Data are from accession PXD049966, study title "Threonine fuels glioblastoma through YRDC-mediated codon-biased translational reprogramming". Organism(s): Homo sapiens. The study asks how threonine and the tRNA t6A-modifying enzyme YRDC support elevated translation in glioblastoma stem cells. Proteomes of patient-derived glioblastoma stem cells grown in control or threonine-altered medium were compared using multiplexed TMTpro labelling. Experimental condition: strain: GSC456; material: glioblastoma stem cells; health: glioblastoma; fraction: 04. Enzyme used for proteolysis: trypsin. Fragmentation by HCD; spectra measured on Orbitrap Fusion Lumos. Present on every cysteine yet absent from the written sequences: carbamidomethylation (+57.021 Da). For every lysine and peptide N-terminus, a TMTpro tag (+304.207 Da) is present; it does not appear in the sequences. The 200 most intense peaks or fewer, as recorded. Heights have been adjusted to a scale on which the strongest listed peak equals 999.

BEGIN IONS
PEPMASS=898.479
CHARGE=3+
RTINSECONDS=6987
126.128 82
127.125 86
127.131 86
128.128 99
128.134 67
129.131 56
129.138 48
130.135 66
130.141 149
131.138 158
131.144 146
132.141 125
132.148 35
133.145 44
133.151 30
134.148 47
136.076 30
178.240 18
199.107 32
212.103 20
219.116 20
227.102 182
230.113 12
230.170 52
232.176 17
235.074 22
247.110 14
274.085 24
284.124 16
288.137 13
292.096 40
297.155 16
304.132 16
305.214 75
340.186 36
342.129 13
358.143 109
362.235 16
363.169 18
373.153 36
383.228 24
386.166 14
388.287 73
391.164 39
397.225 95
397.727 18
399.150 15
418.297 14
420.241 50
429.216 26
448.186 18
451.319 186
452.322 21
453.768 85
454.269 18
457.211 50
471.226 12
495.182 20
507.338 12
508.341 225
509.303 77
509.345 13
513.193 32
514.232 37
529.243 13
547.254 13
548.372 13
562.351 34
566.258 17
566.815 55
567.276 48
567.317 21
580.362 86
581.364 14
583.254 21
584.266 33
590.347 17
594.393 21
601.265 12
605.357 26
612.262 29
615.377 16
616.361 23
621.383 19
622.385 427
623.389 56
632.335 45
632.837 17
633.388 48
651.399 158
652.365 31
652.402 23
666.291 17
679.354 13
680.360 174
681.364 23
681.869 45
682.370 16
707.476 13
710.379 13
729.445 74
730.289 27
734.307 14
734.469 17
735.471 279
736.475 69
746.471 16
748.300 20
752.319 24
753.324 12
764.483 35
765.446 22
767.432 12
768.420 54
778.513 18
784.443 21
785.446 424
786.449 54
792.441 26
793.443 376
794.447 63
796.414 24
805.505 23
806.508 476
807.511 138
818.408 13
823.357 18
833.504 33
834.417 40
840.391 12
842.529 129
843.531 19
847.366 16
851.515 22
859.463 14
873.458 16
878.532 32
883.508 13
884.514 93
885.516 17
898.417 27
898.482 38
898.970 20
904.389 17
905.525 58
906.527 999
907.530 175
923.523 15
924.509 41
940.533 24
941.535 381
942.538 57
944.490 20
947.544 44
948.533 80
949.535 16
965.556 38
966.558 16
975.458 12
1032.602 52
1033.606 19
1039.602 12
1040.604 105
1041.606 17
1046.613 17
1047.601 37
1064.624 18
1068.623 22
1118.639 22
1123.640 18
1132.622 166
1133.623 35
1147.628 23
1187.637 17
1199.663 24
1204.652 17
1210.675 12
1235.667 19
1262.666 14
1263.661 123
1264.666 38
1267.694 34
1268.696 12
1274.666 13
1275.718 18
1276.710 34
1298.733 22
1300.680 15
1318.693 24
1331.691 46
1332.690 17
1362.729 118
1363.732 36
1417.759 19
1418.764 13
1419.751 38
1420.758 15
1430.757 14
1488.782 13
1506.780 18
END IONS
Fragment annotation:
mz,ion
451.319,y(1) +K
508.341,y(2) +G
622.385,y(3) +N
785.446,y(4) +Y
884.514,y(5) +V
941.535,y(6) +G
1040.604,y(7) +V
1187.637,y(8) +M(ox)
1274.666,y(9) +S
1331.691,y(10) +G
1430.757,y(11) +V
420.241,b(1) +D
567.276,b(2) +M(ox)
680.360,b(3) +I
793.443,b(4) +I
906.527,b(5) +L
1132.622,b(7) +PE
1263.661,b(8) +M
1362.729,b(9) +V
1419.751,b(10) +G
1506.780,b(11) +S
605.357,y(3)-17
767.432,y(4)-18
768.420,y(4)-17
924.509,y(6)-17
1123.640,y(8)-64
1210.675,y(9)-64
1267.694,y(10)-64
616.361,b(3)-64
729.445,b(4)-64
842.529,b(5)-64
1068.623,b(7)-64
1199.663,b(8)-64
1298.733,b(9)-64
1488.782,b(11)-18
652.365,a(3)
765.446,a(4)
878.532,a(5)
1235.667,a(8)
898.482,prec^3
199.107,int. PE-28
219.116,int. M(ox)V-28
227.102,int. PE
235.074,int. SM(ox)
247.110,int. M(ox)V
274.085,int. GSM(ox)-18
288.137,int. MVG
292.096,int. GSM(ox)
304.132,int. M(ox)VG
340.186,int. LPE
358.143,int. PEM
391.164,int. VGSM(ox)
457.211,int. PEMV
471.226,int. LPEM
514.232,int. PEMVG
601.265,int. PEMVGS
136.076,immonium Y
305.214,intact tag
126.128,reporter ion
127.125,reporter ion
127.131,reporter ion
128.128,reporter ion
128.134,reporter ion
129.131,reporter ion
129.138,reporter ion
130.135,reporter ion
130.141,reporter ion
131.138,reporter ion
131.144,reporter ion
132.141,reporter ion
132.148,reporter ion
133.145,reporter ion
133.151,reporter ion
134.148,reporter ion
452.322,y(1) M+1
509.345,y(2) M+1
623.389,y(3) M+1
681.364,b(3) M+1
682.370,b(3) M+2
786.449,y(4) M+1
794.447,b(4) M+1
843.531,b(5)-64 M+1
885.516,y(5) M+1
907.530,b(5) M+1
942.538,y(6) M+1
1041.606,y(7) M+1
1133.623,b(7) M+1
1264.666,b(8) M+1
1268.696,y(10)-64 M+1
1332.690,y(10) M+1
1363.732,b(9) M+1
1420.758,b(10) M+1
Candidate sequences:
1. DM(ox)IILPEMVGSM(ox)VGVYNGK (99%)
Modifications: oxidation on M2 and oxidation on M12; Theoretical neutral mass: 2692.4135 Da; Bond coverage: 17 of 18; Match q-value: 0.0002; Protein's organism: Homo sapiens; Neutral mass: 2692.415 Da; Order not fixed by the main ion series: P6-E7